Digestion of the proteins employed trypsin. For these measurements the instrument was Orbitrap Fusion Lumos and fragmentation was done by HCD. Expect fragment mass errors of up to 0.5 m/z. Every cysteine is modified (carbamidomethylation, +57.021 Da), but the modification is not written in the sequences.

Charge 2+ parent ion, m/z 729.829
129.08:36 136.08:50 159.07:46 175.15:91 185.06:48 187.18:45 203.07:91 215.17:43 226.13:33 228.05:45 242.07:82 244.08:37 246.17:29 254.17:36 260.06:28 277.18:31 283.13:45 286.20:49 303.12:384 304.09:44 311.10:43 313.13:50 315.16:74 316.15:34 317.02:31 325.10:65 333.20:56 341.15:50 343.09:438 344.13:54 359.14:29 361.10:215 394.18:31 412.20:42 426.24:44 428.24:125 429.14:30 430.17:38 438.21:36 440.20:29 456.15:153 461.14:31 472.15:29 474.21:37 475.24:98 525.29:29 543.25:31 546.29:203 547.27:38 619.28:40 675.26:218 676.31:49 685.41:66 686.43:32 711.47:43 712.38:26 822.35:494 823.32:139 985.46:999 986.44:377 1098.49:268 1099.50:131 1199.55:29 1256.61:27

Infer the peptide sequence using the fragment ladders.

The uncharged mass of the precursor at m/z 729.829 (2+) is 1457.643 Da.

y-ion ladder, read starting at the C-terminus, from H2O plus a proton (19.018):
y1 175.15: +156.13 = R
y2 303.12: +127.97 = K/Q
y4 475.24: +172.12 = tentatively A + T, or D + G, order unknown
y5 546.29: +71.05 = A
y6 675.26: +128.97 = E
y7 822.35: +147.09 = F
y8 985.46: +163.11 = Y
y9 1098.49: +113.03 = L/I
y10 1199.55: +101.06 = T
y11 1256.61: +57.06 = G
The gap from the last y ion to the whole peptide (MH+) is 202.04, which corresponds to tentatively A + M, or D + S, or T + T, order unknown

From a start of one proton (1.007), the b ions read from the N-terminal end:
b2 203.07: +202.06 = tentatively A + M, or D + S, or T + T, order unknown
b3 260.06: +56.99 = G
b4 361.10: +101.04 = T
b5 474.21: +113.11 = L/I

So far the sequence reads {202.06}GTLYFEA{172.12}(K/Q)R, with masses in place of the unread parts. L stands for leucine or isoleucine, which have the same mass.

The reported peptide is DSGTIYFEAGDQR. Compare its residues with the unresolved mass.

DS weighs 202.059, for the gap of 202.06.
GD weighs 172.048, for the gap of 172.12.
The whole peptide comes to 1457.642 Da, against 1457.643 measured.

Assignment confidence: 0.99
Assignments:
175.15 y1+
303.12 y2+
475.24 y4+
546.29 y5+
675.26 y6+
822.35 y7+
985.46 y8+
1098.49 y9+
1199.55 y10+
1256.61 y11+
203.07 b2+
260.06 b3+
361.10 b4+
474.21 b5+
286.20 y2-NH3+
185.06 b2-H2O+
242.07 b3-H2O+
343.09 b4-H2O+
456.15 b5-H2O+
619.28 b6-H2O+
333.20 a4+
136.08 Y immonium
547.27 y5+ isotope
676.31 y6+ isotope
823.32 y7+ isotope
986.44 y8+ isotope
1099.50 y9+ isotope